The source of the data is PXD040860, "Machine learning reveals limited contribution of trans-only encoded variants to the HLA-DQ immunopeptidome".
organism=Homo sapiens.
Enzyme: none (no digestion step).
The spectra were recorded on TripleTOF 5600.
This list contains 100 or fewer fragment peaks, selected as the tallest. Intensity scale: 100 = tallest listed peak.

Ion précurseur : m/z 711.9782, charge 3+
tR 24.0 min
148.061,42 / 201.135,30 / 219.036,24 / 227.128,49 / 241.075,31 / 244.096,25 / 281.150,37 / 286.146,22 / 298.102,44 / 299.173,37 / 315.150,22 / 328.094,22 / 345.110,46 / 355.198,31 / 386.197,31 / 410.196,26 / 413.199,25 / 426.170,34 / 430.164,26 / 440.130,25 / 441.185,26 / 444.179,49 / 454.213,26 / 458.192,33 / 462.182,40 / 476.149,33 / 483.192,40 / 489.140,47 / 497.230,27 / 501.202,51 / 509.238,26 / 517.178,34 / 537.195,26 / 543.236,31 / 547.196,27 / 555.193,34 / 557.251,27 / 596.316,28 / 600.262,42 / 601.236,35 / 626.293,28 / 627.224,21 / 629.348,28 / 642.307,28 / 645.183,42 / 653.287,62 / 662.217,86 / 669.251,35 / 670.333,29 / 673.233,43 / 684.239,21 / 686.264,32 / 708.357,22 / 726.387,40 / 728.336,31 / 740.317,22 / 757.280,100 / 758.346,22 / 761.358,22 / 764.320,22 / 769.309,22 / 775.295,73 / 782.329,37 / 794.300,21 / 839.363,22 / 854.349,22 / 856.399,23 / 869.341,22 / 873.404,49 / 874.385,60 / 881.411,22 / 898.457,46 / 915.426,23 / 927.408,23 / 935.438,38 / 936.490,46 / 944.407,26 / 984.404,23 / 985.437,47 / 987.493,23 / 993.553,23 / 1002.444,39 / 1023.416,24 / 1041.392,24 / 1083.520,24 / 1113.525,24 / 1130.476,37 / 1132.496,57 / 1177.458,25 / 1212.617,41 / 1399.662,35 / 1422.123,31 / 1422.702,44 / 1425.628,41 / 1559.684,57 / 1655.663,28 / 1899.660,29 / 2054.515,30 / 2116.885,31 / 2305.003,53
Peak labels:
y1: 148.061
internal-QGI: 299.173
internal-DND: 345.110
internal-EDQG: 430.164
y4-H2O: 444.179
internal-DNDI: 458.192
y4: 462.182
internal-MDND: 476.149
b5: 547.196
y5-H2O: 557.251
b6-NH3: 645.183
b6: 662.217
b7-H2O: 757.280
b7: 775.295
b8: 874.385
b9-H2O: 984.404
b9-NH3: 985.437
b9: 1002.444
b10-H2O: 1041.392
b11: 1130.476
y11: 1132.496
b15: 1559.684
b16-NH3: 1655.663
Assignment: DAMDNDIVQGAEDQGIQGEE (90%)
Mods: none | Calculated mass: 2132.8804 Da | Error: +15.1 ppm | Matched intensity: 30% | Bonds covered: 9 of 19 | Protein: Golgi integral membrane protein 4 (GOLIM4, O00461) | Location: 484-503 | Observed mass: 2132.913 Da